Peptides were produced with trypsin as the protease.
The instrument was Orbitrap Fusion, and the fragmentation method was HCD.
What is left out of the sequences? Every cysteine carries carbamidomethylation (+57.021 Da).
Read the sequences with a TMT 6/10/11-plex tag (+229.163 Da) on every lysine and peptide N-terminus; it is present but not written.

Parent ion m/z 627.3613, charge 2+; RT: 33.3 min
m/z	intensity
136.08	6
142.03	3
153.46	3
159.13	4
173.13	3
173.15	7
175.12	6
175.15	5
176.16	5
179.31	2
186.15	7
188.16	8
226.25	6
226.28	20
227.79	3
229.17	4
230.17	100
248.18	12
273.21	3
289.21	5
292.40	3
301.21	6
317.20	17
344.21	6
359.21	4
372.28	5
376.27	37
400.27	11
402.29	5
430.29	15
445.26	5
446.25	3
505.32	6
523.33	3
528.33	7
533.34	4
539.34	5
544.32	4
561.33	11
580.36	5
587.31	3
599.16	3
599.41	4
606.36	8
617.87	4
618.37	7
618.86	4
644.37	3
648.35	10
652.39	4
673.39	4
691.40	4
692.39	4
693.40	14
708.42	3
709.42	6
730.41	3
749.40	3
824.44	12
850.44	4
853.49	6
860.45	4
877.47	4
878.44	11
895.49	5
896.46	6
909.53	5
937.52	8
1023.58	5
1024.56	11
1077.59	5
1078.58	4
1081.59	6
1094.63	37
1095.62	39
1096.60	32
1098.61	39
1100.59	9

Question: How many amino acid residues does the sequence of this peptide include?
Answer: 7 amino acid residues.

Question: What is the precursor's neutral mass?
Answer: With 1.00728 as the proton mass, (m/z − 1.00728) × 2 = 1252.708 Da.

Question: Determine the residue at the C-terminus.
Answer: Lysine, K.

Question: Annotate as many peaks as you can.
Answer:
y1	376.27
y2	505.32
y3	606.36
y4	693.40
y5	824.44
y6	937.52
b1	317.20
b2	430.29
b3	561.33
b4	648.35
b5	749.40
b6	878.44
a1	289.21
a2	402.29
a3	533.34
tag ion	230.17

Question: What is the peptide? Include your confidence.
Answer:
1) SLMSTEK (prob. 99%)

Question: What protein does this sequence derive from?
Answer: Solute carrier family 12 member 7 (SLC12A7, Q9Y666), residues 751 to 757.

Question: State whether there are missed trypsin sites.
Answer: No missed sites.

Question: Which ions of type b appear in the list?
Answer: b1, b2, b3, b4, b5 and b6.